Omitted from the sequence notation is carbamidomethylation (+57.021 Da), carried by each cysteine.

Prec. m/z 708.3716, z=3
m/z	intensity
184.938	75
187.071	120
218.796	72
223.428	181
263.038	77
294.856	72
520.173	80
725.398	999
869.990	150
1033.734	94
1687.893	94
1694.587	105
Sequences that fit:
1. DAAQPRPAQFTSKPNPEIR [60%]
Observed mass: 2122.093 Da
Assigned peaks:
mz,ion
187.071,b2
725.398,y6

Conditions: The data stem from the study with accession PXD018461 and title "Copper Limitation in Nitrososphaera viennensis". The sample is from Nitrososphaera viennensis EN76. Sample details: strain: EN76; material: cells; treatment: copper limitation (TETA chelator); time: 13 days; extract: TRIzol protein extract. Digested with trypsin. MS/MS acquired on Q Exactive Plus. Charge deconvolution was applied to those fragments whose charge was readable.